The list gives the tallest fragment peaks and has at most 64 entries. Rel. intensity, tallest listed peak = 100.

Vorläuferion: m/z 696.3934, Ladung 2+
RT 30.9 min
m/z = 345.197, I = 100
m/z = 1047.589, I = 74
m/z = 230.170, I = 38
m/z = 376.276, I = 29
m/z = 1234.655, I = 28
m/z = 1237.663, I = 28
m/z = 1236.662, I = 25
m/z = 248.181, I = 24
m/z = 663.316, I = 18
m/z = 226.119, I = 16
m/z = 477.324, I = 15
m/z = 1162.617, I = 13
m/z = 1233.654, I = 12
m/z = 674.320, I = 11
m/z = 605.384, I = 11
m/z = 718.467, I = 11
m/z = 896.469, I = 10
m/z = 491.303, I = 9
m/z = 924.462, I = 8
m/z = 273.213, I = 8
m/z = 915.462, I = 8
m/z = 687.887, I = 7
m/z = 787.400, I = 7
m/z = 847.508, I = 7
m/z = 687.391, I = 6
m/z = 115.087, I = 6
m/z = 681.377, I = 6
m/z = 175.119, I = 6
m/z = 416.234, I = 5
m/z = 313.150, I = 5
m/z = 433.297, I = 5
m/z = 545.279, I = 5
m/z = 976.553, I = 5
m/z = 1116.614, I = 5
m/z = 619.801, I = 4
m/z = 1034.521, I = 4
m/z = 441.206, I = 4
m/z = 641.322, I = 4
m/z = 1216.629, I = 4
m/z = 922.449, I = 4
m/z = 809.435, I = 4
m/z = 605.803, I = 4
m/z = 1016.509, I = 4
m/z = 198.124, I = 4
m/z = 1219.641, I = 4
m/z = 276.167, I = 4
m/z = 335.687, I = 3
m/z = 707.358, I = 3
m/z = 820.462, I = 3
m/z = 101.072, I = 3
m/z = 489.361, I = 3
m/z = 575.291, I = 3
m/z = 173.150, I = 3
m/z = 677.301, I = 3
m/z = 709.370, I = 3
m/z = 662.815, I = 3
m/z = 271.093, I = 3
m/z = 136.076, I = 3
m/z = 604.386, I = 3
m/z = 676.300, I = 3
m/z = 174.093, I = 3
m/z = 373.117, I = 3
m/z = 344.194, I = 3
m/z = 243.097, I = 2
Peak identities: 376.276 = y1 +K[TMT6plex]; 477.324 = y2 +T; 605.384 = y3 +Q; 718.467 = y4 +L; 847.508 = y5 +E; 976.553 = y6 +E; 1047.589 = y7 +A; 345.197 = b1 +[TMT6plex]-N[Deamidated]; 416.234 = b2 +A; 545.279 = b3 +E; 674.320 = b4 +E; 787.400 = b5 +L; 915.462 = b6 +Q; 1016.509 = b7 +T; 687.391 = prec-H2O²⁺; 687.887 = prec-NH3²⁺; 101.072 = imm. Q; 230.170 = tag ion
Best hit: [TMT6plex]-N[Deamidated]AEELQTK[TMT6plex]
Certainty: 99%
Modifications: a TMT 6/10/11-plex tag on the N-terminus, deamidation on N1 and a TMT 6/10/11-plex tag on K8
Molecular formula: C54[13C]8H104N12[15N]2O21
Calculated mass: 1390.7710 Da
Explained intensity: 52%
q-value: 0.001
Taxon: Mus musculus
Measured neutral mass: 1390.772 Da
Stretches of unproven order: none

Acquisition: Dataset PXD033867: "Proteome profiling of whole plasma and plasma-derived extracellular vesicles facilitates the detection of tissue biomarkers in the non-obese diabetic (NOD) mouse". Taxonomy: Mus musculus. The sample: strain: NOD; fraction: HiRIEF fraction 02. The protease used was trypsin. The peptide ions were fragmented by HCD; the mass spectrometer was Q Exactive HF.